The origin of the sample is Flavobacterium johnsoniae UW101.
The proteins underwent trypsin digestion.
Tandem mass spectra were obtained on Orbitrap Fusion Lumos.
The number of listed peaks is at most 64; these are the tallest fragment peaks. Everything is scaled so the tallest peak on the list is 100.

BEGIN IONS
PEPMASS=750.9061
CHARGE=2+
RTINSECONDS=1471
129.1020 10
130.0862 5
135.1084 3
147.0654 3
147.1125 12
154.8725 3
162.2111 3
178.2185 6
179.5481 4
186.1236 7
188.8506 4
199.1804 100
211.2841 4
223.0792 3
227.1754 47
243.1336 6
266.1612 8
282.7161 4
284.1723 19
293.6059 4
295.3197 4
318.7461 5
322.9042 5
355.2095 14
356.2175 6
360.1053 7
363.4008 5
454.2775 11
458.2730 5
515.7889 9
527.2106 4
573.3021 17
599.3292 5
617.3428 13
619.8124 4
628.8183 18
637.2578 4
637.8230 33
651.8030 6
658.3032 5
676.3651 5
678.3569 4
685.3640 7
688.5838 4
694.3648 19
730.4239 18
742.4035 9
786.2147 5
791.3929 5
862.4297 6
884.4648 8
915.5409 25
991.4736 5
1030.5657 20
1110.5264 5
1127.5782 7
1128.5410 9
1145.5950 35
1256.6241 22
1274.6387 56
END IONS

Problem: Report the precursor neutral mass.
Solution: 1499.798 Da = 2 × (m/z − 1.00728).

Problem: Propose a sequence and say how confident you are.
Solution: {"IIEN(+0.98)DGKLYVAHK": 0.99}

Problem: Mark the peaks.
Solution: 129.1020 y1-18, 130.0862 y1-17, 147.1125 y1, 186.1236 internal-GK, 199.1804 a2, 227.1754 b2, 243.1336 internal-IE, 266.1612 y2-18, 284.1723 y2, 355.2095 y3, 356.2175 b3, 360.1053 internal-EN(+0.98)D, 454.2775 y4, 458.2730 y8^2, 515.7889 y9^2, 573.3021 y10^2, 617.3428 y5, 628.8183 y11-18^2, 637.8230 y11^2, 685.3640 y12-18^2, 694.3648 y12^2, 730.4239 y6, 884.4648 b8, 915.5409 y8, 1030.5657 y9, 1127.5782 y10-18, 1145.5950 y10, 1256.6241 y11-18, 1274.6387 y11

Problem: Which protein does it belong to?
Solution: Hypothetical lipoprotein (Fjoh_0092, A5FNU6), residues 171 to 183.

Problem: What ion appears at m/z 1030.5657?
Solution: m/z 1030.5657 is y9: the last 9 residues (DGKLYVAHK), charge 1+.